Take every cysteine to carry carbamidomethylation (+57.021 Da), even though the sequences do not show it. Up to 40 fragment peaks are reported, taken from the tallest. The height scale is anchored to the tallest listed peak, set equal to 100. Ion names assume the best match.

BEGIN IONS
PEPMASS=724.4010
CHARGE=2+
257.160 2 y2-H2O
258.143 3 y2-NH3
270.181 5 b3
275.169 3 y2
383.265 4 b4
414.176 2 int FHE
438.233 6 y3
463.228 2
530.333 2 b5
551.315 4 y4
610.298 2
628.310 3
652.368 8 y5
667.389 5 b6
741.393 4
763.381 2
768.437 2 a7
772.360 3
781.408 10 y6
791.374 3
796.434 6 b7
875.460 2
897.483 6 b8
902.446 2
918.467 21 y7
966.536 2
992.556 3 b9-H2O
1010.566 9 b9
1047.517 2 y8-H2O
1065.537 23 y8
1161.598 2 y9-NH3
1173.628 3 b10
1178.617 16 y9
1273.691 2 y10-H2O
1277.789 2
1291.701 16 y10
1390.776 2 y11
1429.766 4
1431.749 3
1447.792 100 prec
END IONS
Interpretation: GVILFHETLYQK
Estimated confidence: 0.99
Runners-up: none found
Modifications: none; Formula: C69H106N16O18; Theoretical neutral mass: 1446.7871 Da; Mass error: +0.2 ppm; Matched intensity: 89%; Observed mass: 1446.787 Da

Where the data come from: The sample was prepared from Mus musculus. Sample conditions: treatment: proximity-dependent biotinylation of Lima1 interactors; extract: anti-biotin antibody enrichment of biotinylated peptides. Proteolysis: trypsin. Which instrument? timsTOF Pro. The software merged each recognised isotope cluster into one peak at charge 1.